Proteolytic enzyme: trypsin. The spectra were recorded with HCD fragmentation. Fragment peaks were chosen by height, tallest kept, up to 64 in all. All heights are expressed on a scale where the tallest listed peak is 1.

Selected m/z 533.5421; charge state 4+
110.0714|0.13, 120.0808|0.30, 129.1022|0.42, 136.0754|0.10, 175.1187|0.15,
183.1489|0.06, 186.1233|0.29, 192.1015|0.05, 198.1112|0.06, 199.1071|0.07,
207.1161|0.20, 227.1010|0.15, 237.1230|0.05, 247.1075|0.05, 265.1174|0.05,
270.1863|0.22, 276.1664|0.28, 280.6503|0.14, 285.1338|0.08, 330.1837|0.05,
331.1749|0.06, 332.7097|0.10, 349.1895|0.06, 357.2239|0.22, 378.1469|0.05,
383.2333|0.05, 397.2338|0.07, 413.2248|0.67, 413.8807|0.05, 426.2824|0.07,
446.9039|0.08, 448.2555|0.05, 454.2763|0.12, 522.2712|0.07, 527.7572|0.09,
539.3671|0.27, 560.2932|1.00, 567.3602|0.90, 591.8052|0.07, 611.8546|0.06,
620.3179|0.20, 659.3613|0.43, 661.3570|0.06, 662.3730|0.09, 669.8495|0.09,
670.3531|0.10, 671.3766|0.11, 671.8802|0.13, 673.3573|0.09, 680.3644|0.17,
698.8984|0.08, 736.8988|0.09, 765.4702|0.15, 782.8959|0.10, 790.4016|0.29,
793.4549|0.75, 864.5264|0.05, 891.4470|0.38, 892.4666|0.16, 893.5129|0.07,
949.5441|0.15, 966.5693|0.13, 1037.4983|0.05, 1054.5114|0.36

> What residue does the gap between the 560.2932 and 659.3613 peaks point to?
The peaks are 99.0681 apart, matching valine (V) with residue mass 99.0684.

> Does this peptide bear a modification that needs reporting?
No.

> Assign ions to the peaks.
110.0714 is Imm-H; 120.0808 is Imm-F; 136.0754 is Imm-Y; 175.1187 is y1; 186.1233 is internal GK; 198.1112 is y3-H2O 2+; 199.1071 is internal PE-CO; 207.1161 is y3 2+; 227.1010 is internal PE; 237.1230 is internal YT-CO; 247.1075 is internal YT-H2O; 265.1174 is internal YT; 276.1664 is y2; 280.6503 is y4 2+; 285.1338 is internal FH; 330.1837 is y5 2+; 332.7097 is b6 2+; 357.2239 is b3; 397.2338 is b7 2+; 413.2248 is y3; 413.8807 is y10 3+; 426.2824 is a4; 446.9039 is y11 3+; 448.2555 is internal VGKY; 454.2763 is b4; 522.2712 is y13 3+; 527.7572 is y8 2+; 539.3671 is a5; 560.2932 is y4; 567.3602 is b5; 591.8052 is y9 2+; 611.8546 is b11-H2O 2+; 620.3179 is y10 2+; 659.3613 is y5; 662.3730 is b12-H2O 2+; 669.8495 is y11 2+; 670.3531 is y11 2+ iso1; 671.3766 is b12 2+; 671.8802 is b12 2+ iso1; 673.3573 is y17 3+; 736.8988 is b13 2+; 782.8959 is y13 2+; 790.4016 is y6; 793.4549 is b7; 891.4470 is y7; 949.5441 is b9; 1054.5114 is y8

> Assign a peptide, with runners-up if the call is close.
ISRPLPEVGKYTMVFHTR, probability 99%

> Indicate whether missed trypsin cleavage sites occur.
n = 1; after K10.

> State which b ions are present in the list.
b3, b4, b5, b6, b7, b9, b12 and b13.

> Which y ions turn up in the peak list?
y1, y2, y3, y4, y5, y6, y7, y8, y9, y10, y11, y13 and y17.